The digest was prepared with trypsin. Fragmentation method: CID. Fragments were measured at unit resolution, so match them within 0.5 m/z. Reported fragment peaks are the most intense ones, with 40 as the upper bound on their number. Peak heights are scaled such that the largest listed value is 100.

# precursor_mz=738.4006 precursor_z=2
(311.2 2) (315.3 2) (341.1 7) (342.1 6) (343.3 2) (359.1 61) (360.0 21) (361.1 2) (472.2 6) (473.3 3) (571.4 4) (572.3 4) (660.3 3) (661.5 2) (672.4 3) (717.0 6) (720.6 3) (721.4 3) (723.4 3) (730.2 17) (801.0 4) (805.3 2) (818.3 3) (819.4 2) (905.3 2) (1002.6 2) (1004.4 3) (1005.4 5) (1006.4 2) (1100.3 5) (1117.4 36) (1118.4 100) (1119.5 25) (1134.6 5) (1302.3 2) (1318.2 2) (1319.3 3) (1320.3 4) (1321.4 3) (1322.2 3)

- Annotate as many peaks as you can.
  341.1 -> y3-H2O, 359.1 -> y3, 360.0 -> y3 13C, 472.2 -> b2, 672.4 -> b4, 730.2 -> precursor-NH3^2, 905.3 -> y8, 1002.6 -> b7, 1004.4 -> y9, 1117.4 -> b8

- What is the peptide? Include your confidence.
  [TMT6plex]-LEVTQTTDPSR
Probability: 98%

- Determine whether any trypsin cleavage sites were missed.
  Count: 0.

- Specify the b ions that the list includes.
  b2, b4, b7 and b8.

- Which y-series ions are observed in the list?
  y3, y8 and y9.

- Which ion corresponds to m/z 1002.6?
  m/z 1002.6 is assigned as b7, that is, the first 7 residues (LEVTQTT), charge 1+.